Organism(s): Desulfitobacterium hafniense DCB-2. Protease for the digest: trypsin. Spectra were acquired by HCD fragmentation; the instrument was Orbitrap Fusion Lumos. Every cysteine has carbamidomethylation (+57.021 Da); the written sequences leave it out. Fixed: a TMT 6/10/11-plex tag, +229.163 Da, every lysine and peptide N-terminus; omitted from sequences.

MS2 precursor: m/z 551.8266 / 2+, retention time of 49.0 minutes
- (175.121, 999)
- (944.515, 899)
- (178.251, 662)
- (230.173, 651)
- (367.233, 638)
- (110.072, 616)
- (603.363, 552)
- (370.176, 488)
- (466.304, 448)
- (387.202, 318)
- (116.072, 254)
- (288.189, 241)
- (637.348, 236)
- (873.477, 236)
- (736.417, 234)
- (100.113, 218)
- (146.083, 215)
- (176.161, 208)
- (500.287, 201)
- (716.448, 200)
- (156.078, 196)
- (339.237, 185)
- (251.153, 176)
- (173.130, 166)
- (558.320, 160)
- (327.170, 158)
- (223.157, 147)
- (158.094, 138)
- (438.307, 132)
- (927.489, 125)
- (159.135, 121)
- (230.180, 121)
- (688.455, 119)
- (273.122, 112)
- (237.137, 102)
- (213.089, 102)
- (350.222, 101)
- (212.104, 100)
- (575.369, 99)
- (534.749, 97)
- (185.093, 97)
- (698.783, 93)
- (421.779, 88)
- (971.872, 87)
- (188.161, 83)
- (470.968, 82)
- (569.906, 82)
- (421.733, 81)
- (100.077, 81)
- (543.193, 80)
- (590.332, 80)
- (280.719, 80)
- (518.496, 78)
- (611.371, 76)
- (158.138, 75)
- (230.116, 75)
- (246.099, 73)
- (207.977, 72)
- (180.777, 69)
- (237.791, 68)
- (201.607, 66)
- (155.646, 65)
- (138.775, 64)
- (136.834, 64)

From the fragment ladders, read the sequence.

At charge 2+, a precursor m/z of 551.8266 gives a neutral mass of 1101.639 Da.

y ladder as read from the C-terminus, with water plus a proton (19.018) as the base:
y1 175.121: +156.103 = R
y3 387.202: +212.081 = a mass that would fit D + P
y4 500.287: +113.085 = L/I
y5 637.348: +137.061 = H
y6 736.417: +99.069 = V
Step from the final y ion to the whole peptide (MH+): 366.23 = H with the terminal +229.16

b series, N-terminal residue first, counted from a proton (1.007):
b1 367.233: +366.226 = H with the terminal +229.16
b2 466.304: +99.071 = V
b3 603.363: +137.059 = H
b4 716.448: +113.085 = L/I
Remainder from the last b ion to MH+ minus water: 368.19 = a gap (residues unknown)

Together the steps give HVHL<212.081>R, with each open stretch written as its mass. Each L may be isoleucine.

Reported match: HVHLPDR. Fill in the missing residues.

The gap of 212.081 is PD, calculated 212.080.
Total: 1101.625 Da calculated, 1101.639 Da from the precursor.

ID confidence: very high, 98%
Fragment assignments: 175.121 y1, 387.202 y3, 500.287 y4, 637.348 y5, 736.417 y6, 367.233 b1, 466.304 b2, 603.363 b3, 716.448 b4, 158.094 y1-NH3, 273.122 y2-NH3, 370.176 y3-NH3, 339.237 a1, 438.307 a2, 575.369 a3, 688.455 a4, 185.093 PD-CO internal, 213.089 PD internal, 223.157 HL-CO internal, 237.137 VH internal, 251.153 HL internal, 350.222 VHL internal, 110.072 H immonium, 230.173 whole tag